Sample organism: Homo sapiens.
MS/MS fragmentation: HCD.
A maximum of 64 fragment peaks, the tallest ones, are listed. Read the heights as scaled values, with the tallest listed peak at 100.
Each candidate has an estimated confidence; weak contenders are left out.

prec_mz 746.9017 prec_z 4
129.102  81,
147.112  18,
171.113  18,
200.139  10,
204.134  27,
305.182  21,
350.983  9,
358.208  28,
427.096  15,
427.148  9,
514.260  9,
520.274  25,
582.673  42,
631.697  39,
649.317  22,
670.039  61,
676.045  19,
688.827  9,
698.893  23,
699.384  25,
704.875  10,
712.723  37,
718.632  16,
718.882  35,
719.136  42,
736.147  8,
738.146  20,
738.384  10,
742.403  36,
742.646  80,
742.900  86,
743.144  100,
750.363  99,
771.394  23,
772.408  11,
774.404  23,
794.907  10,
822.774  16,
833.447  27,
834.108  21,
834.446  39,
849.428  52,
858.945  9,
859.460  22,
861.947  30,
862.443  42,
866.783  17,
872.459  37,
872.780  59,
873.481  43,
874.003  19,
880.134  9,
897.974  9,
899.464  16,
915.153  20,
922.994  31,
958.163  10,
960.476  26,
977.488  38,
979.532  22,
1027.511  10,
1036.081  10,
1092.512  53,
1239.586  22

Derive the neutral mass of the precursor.
2983.578 Da, which is the difference m/z − 1.00728 multiplied by 4.

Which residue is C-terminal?
Lysine (K).

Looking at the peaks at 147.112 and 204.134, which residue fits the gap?
The step is 57.022; glycine (G) has residue mass 57.021 and matches it.

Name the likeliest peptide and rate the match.
LGAKDNTAQQIKKVLHFDQVTENTTGK
Confidence: 99%

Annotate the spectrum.
147.112: y(1)
204.134: y(2)
305.182: y(3)
520.274: y(5)
649.317: y(6)
750.363: y(7)
849.428: y(8)
977.488: y(9)
1092.512: y(10)
1239.586: y(11)
688.827: y(12)^2
794.907: y(14)^2
858.945: y(15)^2
922.994: y(16)^2
979.532: y(17)^2
834.108: y(22)^3
872.459: y(23)^3
915.153: y(24)^3
718.632: y(26)^4
171.113: b(2)
771.394: b(8)
899.464: b(9)
1027.511: b(10)
514.260: b(10)^2
698.893: b(13)^2
582.673: b(16)^3
631.697: b(17)^3
670.039: b(18)^3
712.723: b(19)^3
129.102: y(1)-H2O
960.476: y(9)-NH3
742.403: p-H2O^4
742.646: p-NH3^4
200.139: int(AK)
718.882: y(26)^4+i
719.136: y(26)^4+2i
742.900: p-NH3^4+i
743.144: p-NH3^4+2i
834.446: y(22)^3+i